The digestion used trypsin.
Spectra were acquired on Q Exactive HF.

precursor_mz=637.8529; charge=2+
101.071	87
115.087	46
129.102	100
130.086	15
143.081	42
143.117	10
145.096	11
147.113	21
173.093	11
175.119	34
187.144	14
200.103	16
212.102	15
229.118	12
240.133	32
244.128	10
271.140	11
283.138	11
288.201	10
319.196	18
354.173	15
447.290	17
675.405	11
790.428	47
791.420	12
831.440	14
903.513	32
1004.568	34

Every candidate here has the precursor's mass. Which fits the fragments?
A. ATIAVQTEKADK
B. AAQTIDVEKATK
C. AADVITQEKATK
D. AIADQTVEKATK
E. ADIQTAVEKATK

(B)
Matches among the b and y ions: 2 for A, 9 for B, 4 for C, 4 for D and 4 for E.

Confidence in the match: 0.99
Peak labels: imm(Q) (101.071), a2 (115.087), y1-H2O (129.102), y1-NH3 (130.086), b2 (143.081), int AT-CO (145.096), y1 (147.113), int AT (173.093), int AQ (200.103), int ID (229.118), b3 (271.140), y3 (319.196), b4-H2O (354.173), y4 (447.290), y6 (675.405), y7 (790.428), y8 (903.513), y9 (1004.568)